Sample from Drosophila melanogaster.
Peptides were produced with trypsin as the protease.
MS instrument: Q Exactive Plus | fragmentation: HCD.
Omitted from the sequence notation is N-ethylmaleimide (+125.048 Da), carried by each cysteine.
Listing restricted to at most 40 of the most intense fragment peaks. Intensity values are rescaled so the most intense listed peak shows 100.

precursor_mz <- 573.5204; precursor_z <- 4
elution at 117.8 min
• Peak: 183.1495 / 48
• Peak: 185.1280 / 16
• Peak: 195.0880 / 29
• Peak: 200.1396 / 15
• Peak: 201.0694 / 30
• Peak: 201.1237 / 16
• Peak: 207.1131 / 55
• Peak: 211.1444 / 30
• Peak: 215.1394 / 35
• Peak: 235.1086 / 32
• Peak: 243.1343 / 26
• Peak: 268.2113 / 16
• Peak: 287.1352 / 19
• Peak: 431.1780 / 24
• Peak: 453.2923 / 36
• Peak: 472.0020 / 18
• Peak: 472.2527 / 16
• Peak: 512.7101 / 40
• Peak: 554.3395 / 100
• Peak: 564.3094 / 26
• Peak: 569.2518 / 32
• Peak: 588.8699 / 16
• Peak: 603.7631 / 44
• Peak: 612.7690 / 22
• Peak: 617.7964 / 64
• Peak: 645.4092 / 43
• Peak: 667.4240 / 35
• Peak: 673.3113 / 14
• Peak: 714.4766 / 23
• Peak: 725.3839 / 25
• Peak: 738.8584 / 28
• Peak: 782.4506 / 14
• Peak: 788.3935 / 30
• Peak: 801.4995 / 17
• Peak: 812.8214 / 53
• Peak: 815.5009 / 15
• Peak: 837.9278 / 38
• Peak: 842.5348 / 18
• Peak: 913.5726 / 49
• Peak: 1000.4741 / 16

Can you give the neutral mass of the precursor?
That works out to 2290.052 Da: (m/z − 1.00728) × 4.

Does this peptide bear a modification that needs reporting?
Yes, report a heavy SILAC label on K20.

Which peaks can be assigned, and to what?
mz,ion
268.2113,y2
453.2923,y4
554.3395,y5
667.4240,y6
782.4506,y7
195.0880,b2
431.1780,b8^2+
512.7101,b9^2+
569.2518,b10^2+
612.7690,b11^2+
812.8214,b14^2+
603.7631,b11-18^2+
287.1352,internal TNA

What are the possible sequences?
GHDDLADHYLSCGDLTNALK[Label:13C(6)15N(2)]
Conf.: 99%
Next best: n/a

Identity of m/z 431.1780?
m/z 431.1780 is labelled b8^2+, which refers to the first 8 residues (GHDDLADH), charge 2+.